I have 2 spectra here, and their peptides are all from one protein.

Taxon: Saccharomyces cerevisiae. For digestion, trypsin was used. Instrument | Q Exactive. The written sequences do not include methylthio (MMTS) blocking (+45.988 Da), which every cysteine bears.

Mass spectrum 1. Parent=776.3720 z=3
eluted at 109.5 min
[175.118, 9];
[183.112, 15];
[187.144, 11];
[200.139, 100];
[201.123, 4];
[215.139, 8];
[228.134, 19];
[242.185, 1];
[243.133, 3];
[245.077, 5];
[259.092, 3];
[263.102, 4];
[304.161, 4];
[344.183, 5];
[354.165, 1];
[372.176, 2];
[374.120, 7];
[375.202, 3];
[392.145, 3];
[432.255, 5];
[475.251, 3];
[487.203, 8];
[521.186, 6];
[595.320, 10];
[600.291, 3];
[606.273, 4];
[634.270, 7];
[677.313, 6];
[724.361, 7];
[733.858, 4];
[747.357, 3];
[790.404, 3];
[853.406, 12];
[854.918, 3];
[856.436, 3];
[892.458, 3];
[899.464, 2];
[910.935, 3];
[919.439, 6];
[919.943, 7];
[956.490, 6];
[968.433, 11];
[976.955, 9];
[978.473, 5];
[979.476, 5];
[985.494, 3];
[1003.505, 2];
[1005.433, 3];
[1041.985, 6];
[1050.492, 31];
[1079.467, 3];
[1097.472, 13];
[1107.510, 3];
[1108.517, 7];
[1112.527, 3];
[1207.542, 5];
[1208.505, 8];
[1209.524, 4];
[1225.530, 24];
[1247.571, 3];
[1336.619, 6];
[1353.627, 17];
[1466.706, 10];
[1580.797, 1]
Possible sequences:
* NIFDEELLKQEDEEYKER | 99%
Assigned peaks: {"y1": 175.12, "a2": 200.14, "int(EL-CO)": 215.14, "b2": 228.13, "int(LK)": 242.19, "int(EL)": 243.13, "int(DE)": 245.08, "int(EE)": 259.09, "int(FD)": 263.10, "y2": 304.16, "int(EEL-H2O)": 354.17, "int(EEL)": 372.18, "int(DEE)": 374.12, "b3": 375.20, "int(FDE)": 392.15, "y3": 432.26, "int(DEEL)": 487.20, "int(FDEE)": 521.19, "y4": 595.32, "y10^2+": 677.31, "y5": 724.36, "y11^2+": 733.86, "y12^2+": 790.40, "y6": 853.41, "y13^2+": 854.92, "y14-NH3^2+": 910.94, "y14^2+": 919.44, "y14^2+ isotope": 919.94, "y7": 968.43, "y15^2+": 976.96, "y16-NH3^2+": 1041.99, "y16^2+": 1050.49, "y8-H2O": 1079.47, "y8": 1097.47, "y9-NH3": 1208.51, "y9": 1225.53, "y10": 1353.63, "y11": 1466.71}

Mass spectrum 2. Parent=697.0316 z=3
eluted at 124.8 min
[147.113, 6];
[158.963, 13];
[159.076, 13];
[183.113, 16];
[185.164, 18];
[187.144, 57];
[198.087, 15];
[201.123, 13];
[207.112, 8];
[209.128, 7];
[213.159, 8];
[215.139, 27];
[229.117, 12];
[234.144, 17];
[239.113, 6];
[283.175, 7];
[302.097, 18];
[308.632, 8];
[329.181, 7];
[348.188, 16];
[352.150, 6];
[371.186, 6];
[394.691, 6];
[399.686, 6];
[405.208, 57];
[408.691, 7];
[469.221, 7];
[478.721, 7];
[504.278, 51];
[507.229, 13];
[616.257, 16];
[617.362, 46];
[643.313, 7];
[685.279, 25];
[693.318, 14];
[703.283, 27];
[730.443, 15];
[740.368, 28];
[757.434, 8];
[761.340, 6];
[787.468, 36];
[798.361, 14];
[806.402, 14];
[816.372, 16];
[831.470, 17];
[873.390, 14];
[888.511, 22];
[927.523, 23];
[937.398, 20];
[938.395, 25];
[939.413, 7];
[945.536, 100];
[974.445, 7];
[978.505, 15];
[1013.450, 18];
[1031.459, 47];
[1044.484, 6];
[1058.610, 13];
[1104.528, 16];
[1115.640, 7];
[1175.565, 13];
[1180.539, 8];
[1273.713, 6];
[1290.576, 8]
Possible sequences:
* HTVMM[+15.9949]SLGTGIGTGLLVGNSK | 90%
* HTVM[+15.9949]MSLGTGIGTGLLVGNSK | 5%
Assigned peaks (top candidate): {"y1": 147.11, "int(GT)": 159.08, "int(TV-H2O)": 183.11, "int(LV-CO)": 185.16, "int(TV)": 201.12, "int(LV)": 213.16, "y2": 234.14, "b2": 239.11, "b5^2+": 308.63, "int(LGTG)": 329.18, "y3": 348.19, "b6^2+": 352.15, "b7-H2O^2+": 399.69, "y4": 405.21, "b7^2+": 408.69, "b4": 469.22, "b9-H2O^2+": 478.72, "y5": 504.28, "b10-H2O^2+": 507.23, "b5": 616.26, "y6": 617.36, "b6-H2O": 685.28, "b6": 703.28, "y7": 730.44, "y8": 787.47, "b7-H2O": 798.36, "b7": 816.37, "b8": 873.39, "y9": 888.51, "y10-H2O": 927.52, "y10": 945.54, "b9": 974.45, "b10-H2O": 1013.45, "b10": 1031.46, "y11": 1058.61, "y12": 1115.64, "y14": 1273.71}

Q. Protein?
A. High-affinity glutamine permease (GNP1, P48813).

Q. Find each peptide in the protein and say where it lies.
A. HTVMMSLGTGIGTGLLVGNSK (153-173), NIFDEELLKQEDEEYKER (631-648).

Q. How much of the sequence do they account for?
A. Coverage: 39 of 663 residues, 6%.